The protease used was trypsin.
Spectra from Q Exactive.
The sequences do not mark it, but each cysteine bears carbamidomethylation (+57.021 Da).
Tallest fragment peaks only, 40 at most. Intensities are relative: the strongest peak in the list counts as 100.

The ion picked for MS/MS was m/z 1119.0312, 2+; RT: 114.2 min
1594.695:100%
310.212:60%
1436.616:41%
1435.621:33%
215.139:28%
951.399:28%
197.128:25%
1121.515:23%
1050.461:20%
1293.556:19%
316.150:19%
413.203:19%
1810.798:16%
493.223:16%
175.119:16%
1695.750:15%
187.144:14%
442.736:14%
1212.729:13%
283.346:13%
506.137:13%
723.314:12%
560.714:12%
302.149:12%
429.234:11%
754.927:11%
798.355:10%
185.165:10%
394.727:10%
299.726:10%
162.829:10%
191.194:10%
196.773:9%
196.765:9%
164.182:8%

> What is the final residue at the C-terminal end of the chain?
Lysine [K].

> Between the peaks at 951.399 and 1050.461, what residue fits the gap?
The separation is 99.062, consistent with valine (V) at residue mass 99.068.

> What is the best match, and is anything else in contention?
1. LTIVDTPGFGDAVNNTECWK [high, 99%]

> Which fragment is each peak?
493.223  y3
723.314  y5
951.399  y7
1050.461  y8
1121.515  y9
1293.556  y11
1594.695  y14
1695.750  y15
215.139  b2
197.128  b2-H2O
310.212  b3-H2O
187.144  a2
302.149  internal-PGF
316.150  internal-VDT
413.203  internal-VDTP
429.234  internal-TIVD

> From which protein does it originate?
Septin-type G domain-containing protein (A0A8C4GKX8), residues 175 to 194; it is shared, with other genes numbering 5.

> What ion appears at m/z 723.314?
The m/z 723.314 peak is y5, meaning the last 5 residues (TECWK), charge 1+.

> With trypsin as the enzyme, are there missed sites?
None present.